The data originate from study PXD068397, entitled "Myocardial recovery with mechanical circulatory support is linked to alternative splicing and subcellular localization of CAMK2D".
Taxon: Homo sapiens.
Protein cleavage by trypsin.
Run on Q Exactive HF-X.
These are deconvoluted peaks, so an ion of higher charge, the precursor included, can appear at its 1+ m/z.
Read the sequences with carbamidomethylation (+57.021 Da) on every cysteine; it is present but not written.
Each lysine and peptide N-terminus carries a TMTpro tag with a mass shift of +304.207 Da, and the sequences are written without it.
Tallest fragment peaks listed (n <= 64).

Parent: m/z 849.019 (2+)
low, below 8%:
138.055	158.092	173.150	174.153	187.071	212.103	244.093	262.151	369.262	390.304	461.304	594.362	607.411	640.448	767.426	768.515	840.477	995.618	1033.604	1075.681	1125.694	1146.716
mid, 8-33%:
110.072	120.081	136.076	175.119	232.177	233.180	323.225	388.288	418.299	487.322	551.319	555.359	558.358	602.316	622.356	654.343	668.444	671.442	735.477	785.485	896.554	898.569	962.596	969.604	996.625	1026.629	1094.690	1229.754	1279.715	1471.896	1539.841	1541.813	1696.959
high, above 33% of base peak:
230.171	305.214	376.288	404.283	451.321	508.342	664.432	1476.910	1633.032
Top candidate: VM(ox)AINLAGVGK (firm)
Modifications: oxidation on M2
Chemical formula: C63[13C]14H135N15[15N]4O20S
Monoisotopic mass: 1696.0203 Da
Protein's organism: Homo sapiens
Peaks accounted for:
mz,ion
451.321,y1
508.342,y2
404.283,b1
305.214,cleaved tag
376.288,a1
664.432,y4
785.485,b5-CH4SO
558.358,b3-CH4SO
962.596,y7
898.569,b6-CH4SO
671.442,b4-CH4SO
487.322,b2-CH4SO
622.356,b3
969.604,b7-CH4SO
1229.754,y10-CH4SO
551.319,b2
1026.629,b8-CH4SO
607.411,y3
1125.694,b9-CH4SO
1075.681,y8
1033.604,b7
594.362,a3
1146.716,y9